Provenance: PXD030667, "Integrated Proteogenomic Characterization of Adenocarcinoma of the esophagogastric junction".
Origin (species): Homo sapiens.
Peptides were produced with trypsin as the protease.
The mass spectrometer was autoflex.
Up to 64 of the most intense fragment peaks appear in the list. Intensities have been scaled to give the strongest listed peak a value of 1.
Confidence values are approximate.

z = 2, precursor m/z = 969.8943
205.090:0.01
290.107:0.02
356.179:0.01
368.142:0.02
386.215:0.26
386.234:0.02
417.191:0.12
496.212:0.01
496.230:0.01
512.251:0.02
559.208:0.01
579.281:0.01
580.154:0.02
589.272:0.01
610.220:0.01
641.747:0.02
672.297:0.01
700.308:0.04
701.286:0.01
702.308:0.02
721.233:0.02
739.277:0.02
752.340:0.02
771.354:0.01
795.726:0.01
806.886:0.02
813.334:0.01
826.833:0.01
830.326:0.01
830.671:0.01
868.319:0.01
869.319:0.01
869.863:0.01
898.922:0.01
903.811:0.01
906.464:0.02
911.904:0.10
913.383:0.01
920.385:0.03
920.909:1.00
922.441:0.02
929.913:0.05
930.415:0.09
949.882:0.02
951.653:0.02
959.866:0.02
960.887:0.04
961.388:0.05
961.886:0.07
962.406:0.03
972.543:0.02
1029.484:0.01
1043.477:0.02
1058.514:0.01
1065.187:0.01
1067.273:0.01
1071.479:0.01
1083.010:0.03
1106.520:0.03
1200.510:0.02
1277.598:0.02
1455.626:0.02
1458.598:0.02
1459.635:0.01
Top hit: RMEPGEELEEEGS(+79.97)PGGR
Certainty: probable
Also possible: nothing close
Modified residues: phosphorylation on S13 | Molecular formula: C74H120N23O34PS | Calculated monoisotopic mass: 1937.7826 Da | Bonds covered: 5 of 16 | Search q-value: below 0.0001 | Protein: UPF0696 protein C11orf68 (C11orf68, Q9H3H3) | Species: Homo sapiens | Precursor neutral mass: 1937.774 Da
Assigned peaks:
  386.22 y4+
  417.19 b3+
  496.23 b4-H2O+
  700.31 b6+
  739.28 y7+
  868.32 y8+
  920.91 prec-H3PO4++
  960.89 prec-H2O++
  961.39 prec-NH3++
  961.89 prec-NH3++ isotope
  1043.48 a9+
  1071.48 b9+
  1200.51 b10+